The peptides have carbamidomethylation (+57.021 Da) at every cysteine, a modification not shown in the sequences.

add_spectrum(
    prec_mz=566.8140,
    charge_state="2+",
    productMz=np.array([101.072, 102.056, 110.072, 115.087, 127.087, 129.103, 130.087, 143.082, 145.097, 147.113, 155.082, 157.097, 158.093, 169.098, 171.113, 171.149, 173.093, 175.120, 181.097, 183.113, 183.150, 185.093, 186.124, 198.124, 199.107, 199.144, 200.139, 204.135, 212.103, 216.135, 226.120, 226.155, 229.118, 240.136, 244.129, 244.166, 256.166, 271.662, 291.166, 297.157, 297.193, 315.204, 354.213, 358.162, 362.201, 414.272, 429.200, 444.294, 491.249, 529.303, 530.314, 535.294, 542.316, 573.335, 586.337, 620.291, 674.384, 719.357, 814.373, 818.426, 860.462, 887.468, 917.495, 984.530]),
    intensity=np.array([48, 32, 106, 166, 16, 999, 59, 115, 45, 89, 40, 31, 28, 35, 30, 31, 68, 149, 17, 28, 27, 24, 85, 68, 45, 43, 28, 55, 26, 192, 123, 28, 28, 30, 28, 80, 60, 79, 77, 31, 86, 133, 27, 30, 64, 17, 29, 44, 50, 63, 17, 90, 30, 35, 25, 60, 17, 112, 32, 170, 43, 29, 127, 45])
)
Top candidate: SKVVVEEASGK (confidence 99%)
Theoretical neutral mass: 1131.6136 Da | Precursor mass error: -0.1 ppm | Bond coverage: 9 of 10 | Source protein: Homoaconitase, mitochondrial (lys-4, Q870W1) | Residues: 742-752 | Precursor neutral mass: 1131.613 Da
Labelled peaks:
ion	m/z
imm E	102.056
y1-H2O	129.103
y1-NH3	130.087
y1	147.113
y2-H2O	186.124
b2-H2O	198.124
b2-NH3	199.107
y2	204.135
b2	216.135
y3	291.166
b3-H2O	297.193
b3	315.204
int(VEE)	358.162
y4	362.201
b4	414.272
int(VEEA)	429.200
y5	491.249
y6	620.291
y7	719.357
y8	818.426
y9	917.495

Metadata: The sample was sourced from Neurospora crassa. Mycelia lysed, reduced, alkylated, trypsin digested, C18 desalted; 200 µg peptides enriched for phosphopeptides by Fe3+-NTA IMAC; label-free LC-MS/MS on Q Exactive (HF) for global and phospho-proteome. Conditions of this sample: strain: FGSC 2489; genotype: wild type; medium: Vogel's salts, pre-grown on 2% sucrose; treatment: cellobiose; dose: 0.5%; time: 2 minute. Cleaved with trypsin.